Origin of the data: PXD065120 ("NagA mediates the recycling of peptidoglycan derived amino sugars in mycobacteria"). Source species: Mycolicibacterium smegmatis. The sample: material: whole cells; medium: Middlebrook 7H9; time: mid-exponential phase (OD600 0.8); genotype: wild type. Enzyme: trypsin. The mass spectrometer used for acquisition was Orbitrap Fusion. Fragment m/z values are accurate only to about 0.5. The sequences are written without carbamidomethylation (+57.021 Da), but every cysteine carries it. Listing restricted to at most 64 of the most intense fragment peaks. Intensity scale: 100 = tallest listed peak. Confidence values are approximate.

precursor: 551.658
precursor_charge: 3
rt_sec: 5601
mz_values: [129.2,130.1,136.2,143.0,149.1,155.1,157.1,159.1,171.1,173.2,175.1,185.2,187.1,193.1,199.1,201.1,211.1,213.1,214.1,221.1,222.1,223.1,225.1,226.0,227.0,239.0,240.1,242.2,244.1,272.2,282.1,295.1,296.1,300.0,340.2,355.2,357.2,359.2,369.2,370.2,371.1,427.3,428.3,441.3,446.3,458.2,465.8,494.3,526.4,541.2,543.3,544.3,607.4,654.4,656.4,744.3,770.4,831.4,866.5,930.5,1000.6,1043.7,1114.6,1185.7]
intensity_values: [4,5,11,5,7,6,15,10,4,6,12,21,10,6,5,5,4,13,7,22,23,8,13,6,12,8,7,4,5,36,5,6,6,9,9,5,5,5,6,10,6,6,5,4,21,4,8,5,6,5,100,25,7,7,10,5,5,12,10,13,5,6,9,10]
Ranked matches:
#1 LVTPELSGSLLPGITR (probable, 90%)
PTMs: none
Molecular formula: C74H129N19O23
Backbone bonds with an ion: 7 of 15
Taxon: Mycolicibacterium smegmatis
Order not fixed by the main ion series: T3-L6, S7-L10, G13-T15
Marked peaks: 157.1: y1-H2O, 175.1: y1, 185.2: a2, 213.1: b2, 272.2: y5 2+, 296.1: b3-H2O, 446.3: y4, 526.4: y5-NH3, 543.3: y5, 544.3: y5 13C, 656.4: y6, 770.4: y15 2+, 866.5: b9-H2O, 1000.6: y10